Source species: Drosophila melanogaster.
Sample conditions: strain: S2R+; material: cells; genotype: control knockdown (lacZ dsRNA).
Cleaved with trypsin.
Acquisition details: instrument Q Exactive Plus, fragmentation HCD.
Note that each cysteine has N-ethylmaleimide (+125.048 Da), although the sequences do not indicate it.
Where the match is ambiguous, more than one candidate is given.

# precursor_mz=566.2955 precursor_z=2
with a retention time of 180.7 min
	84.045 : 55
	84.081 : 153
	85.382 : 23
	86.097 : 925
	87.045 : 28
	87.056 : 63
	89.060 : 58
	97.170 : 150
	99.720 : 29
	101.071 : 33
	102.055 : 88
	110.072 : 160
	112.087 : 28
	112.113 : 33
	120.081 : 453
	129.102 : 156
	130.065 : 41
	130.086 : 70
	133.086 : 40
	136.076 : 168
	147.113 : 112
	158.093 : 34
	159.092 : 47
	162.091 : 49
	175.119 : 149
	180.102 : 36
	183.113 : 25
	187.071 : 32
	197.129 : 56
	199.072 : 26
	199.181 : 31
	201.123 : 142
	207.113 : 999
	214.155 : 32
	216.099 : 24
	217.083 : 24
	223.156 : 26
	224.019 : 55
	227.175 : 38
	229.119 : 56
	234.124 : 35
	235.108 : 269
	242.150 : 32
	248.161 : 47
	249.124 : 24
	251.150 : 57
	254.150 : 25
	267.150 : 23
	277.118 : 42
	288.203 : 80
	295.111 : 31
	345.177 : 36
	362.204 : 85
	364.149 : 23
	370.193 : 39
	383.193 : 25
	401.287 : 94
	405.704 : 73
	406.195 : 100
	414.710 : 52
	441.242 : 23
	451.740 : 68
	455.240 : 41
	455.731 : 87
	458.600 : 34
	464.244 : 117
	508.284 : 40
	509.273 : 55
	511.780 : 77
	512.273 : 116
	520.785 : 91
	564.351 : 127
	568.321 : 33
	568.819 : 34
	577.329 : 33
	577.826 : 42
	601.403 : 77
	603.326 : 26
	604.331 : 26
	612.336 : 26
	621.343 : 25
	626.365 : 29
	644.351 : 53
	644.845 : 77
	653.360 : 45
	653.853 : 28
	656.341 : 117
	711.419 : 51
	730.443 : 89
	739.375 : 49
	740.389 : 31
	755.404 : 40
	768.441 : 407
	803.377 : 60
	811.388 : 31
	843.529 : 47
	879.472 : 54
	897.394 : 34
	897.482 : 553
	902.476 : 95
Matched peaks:
  207.11 a2+
  86.10 Imm-L/I
  897.48 y7+
  120.08 Imm-F
  768.44 y6+
  235.11 b2+
  136.08 Imm-Y
  175.12 y1+
  564.35 y4+
  401.29 y3+
  102.06 Imm-E
  288.20 y2+
  84.05 Imm-E-H2O
  879.47 y7-H2O+
  711.42 y5+
  277.12 internal-FE
  227.18 internal-LL
  158.09 y1-NH3+
  187.07 internal-EG
  199.18 internal-LL-CO
  112.09 Imm-R-NH3
  249.12 internal-FE-CO
  364.15 b3+
Putative peptide: SFEGFYLLR
Posterior probability: 99%
Modifications: none; Precursor mass error: +0.4 ppm; Matched intensity: 52%; Cleavages seen: 7 of 8; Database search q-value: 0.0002; Protein match: SD07787p (Mipep, Q8T8Q1); Position in protein: 55-63; Protein's organism: Drosophila melanogaster; Observed mass: 1130.576 Da; Residues the ladder does not order: S1-F2